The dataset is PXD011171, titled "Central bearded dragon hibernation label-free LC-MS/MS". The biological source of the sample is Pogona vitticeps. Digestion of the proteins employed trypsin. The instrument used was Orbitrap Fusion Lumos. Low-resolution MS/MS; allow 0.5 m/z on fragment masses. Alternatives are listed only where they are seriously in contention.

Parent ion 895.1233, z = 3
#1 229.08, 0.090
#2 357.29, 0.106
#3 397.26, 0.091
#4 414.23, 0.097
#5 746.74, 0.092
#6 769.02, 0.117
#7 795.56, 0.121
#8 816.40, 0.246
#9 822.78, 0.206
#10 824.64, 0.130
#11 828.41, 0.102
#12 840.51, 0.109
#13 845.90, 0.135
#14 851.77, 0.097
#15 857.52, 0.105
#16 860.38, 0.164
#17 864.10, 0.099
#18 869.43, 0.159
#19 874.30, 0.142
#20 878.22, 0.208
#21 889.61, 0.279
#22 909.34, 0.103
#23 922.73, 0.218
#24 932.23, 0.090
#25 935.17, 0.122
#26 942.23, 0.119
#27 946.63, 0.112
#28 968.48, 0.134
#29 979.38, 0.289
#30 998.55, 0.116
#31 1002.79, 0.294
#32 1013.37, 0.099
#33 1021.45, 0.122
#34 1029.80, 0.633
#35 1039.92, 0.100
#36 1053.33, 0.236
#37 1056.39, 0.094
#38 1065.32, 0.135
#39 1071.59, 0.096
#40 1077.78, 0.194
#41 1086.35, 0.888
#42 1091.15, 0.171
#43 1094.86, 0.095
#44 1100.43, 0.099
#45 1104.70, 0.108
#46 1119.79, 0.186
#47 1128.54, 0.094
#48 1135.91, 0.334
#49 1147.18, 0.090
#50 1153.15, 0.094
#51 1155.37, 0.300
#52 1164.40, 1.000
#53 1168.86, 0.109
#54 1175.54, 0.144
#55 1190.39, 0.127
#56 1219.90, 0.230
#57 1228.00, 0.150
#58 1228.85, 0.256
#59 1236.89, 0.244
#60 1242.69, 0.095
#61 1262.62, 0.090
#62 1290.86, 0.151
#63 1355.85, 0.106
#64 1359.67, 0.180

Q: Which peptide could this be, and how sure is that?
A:
1. NNQGVLTLSIRKPSPFDSATYSC(+57.02)K - 99%

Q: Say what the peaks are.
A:
ion	m/z
b2	229.08
b3	357.29
b4-NH3	397.26
b4	414.23
y7	816.40
y14++	822.78
b8	840.51
y16++	922.73
y17++	979.38
y18++	1029.80
y19++	1086.35
y20++	1135.91
y21++	1164.40
y10	1175.54
y11	1262.62
y12	1359.67

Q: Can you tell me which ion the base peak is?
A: m/z 1164.40 is identified as y21++, representing the last 21 residues (GVLTLSIRKPSPFDSATYSCK), charge 2+.

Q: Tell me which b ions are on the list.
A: b2, b3, b4 and b8.

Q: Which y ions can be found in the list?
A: y7, y10, y11, y12, y14, y16, y17, y18, y19, y20 and y21.

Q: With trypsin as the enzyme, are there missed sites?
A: Cleavage was missed after R11, for a total of 1.